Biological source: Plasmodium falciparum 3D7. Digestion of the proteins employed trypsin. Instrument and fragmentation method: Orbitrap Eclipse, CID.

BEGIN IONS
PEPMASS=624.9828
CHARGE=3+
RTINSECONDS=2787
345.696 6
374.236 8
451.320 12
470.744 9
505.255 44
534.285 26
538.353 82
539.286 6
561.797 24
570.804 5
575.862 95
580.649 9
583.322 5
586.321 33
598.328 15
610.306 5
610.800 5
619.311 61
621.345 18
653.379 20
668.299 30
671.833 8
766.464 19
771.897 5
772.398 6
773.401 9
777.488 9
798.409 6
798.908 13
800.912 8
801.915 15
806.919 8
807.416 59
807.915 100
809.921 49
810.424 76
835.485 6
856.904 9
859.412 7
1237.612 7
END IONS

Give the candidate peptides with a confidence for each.
* [TMTpro]-NDRSYS[Phospho]LDSK[TMTpro], probability 98%

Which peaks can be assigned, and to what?
y1 (451.320); y2 (538.353); y3 (653.379); y4 (766.464); b2 (534.285); b3 2+ (345.696); b5 2+ (470.744); b8 2+ (668.299); y5-H3PO4 (835.485); y8-H3PO4 2+ (621.345); b6-H3PO4 2+ (505.255); b7-H3PO4 2+ (561.797); b8-H3PO4 (1237.612); parent-NH3 3+ (619.311)

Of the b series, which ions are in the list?
b2, b3, b5 and b8.

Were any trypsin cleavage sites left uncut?
1 left uncut: after R3.

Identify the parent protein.
Basal complex transmembrane protein 1 (PF3D7_0611600, C6KSW1), residues 352 to 361.

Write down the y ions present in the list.
y1, y2, y3 and y4.